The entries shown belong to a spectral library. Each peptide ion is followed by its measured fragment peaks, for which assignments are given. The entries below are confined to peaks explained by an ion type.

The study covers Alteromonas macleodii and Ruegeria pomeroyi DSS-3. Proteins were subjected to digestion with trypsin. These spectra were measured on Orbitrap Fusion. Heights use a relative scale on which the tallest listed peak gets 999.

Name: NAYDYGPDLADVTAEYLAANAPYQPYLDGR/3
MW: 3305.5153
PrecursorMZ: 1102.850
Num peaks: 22
158.093 144 a2+
175.119 53 y1+
186.088 208 b2+
232.141 367 y2+
257.124 68 internal-AAN
318.145 84 internal-YGP
326.171 47 internal-PDL
347.168 91 y3+
349.150 153 b3+
374.210 58 internal-PYL
389.183 157 internal-PYQ
464.179 80 b4+
546.257 51 y9-NH3++
720.368 490 y6+
848.424 75 y7+
1011.482 62 y8+
1080.472 69 b10+
1108.542 999 y9+
1179.577 183 y10+
1293.625 219 y11+
1364.660 182 y12+
1435.702 162 y13+
Estimated probability: 99%